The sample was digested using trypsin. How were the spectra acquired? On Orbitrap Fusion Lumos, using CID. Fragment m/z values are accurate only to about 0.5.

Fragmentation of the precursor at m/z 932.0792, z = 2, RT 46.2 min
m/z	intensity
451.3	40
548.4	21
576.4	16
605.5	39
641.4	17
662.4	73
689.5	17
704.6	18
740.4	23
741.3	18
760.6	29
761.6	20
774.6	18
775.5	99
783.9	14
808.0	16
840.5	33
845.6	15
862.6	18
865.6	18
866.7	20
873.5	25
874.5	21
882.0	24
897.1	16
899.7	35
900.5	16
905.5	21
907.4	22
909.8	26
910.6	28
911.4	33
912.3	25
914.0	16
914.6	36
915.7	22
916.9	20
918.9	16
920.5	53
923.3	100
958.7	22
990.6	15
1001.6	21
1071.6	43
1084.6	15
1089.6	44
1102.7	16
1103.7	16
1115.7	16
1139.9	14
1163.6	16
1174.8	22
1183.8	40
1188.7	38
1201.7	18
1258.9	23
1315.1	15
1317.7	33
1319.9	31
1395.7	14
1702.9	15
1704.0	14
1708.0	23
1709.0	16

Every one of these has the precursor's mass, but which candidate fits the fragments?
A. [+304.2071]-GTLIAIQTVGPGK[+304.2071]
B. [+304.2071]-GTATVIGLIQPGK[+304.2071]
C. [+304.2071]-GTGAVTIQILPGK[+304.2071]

Answer: A
How many b and y ions match? 16 for A, 3 for B and 3 for C.

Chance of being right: 0.99
Explained peaks: y1 = 451.3; a3 = 548.4; b3 = 576.4; y3 = 605.5; y4 = 662.4; b4 = 689.5; b5 = 760.6; y6-NH3 or a6 = 845.6; y6 = 862.6; b6 = 873.5; parent-H2O++ = 923.3; y7 = 990.6; b7 = 1001.6; b8 = 1102.7; y8 = 1103.7; y9 = 1174.8; b9-H2O = 1183.8; b9 = 1201.7; b10 = 1258.9